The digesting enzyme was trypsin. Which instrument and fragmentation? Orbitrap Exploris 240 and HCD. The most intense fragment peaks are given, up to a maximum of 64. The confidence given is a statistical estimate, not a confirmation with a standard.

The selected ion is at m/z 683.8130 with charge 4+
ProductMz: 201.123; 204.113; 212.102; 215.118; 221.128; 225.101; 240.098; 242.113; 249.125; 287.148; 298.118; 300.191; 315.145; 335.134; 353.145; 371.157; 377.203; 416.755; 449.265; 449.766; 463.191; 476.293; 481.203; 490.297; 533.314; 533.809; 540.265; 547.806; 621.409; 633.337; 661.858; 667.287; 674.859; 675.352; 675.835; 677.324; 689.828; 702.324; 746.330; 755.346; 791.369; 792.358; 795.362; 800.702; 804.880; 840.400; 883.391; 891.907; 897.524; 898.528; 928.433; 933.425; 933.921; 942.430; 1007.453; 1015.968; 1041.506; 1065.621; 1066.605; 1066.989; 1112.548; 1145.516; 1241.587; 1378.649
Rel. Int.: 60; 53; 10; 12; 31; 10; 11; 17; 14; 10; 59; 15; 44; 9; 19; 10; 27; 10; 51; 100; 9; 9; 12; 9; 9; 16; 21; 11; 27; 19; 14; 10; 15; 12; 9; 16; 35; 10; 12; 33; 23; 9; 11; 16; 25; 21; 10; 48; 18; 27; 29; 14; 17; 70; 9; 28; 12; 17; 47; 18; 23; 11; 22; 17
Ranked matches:
- WQQGTTFTCAVMHEALHNHYTEK [0.99]
Modified residues: none | Formula: C120H174N34O36S2 | Share of listed intensity explained: 48% | Cleavages seen: 17 of 22 | Precursor neutral mass: 2731.223 Da | Stretches of unproven order: W1-Q2, G4-T6, T21-K23
Annotation: 221.128 = int TF-CO | 249.125 = int TF | 287.148 = a2+ | 298.118 = b2-NH3+ | 315.145 = b2+ | 377.203 = y3+ | 540.265 = y4+ | 677.324 = y5+ | 689.828 = y11++ | 702.324 = b6+ | 746.330 = b13++ | 755.346 = y12++ | 791.369 = y6+ | 804.880 = y13++ | 840.400 = y14++ | 883.391 = y15-NH3++ | 891.907 = y15++ | 928.433 = y7+ | 933.921 = y16-NH3++ | 942.430 = y16++ | 1007.453 = y17-NH3++ | 1015.968 = y17++ | 1041.506 = y8+ | 1112.548 = y9+ | 1145.516 = y20++ | 1241.587 = y10+ | 1378.649 = y11+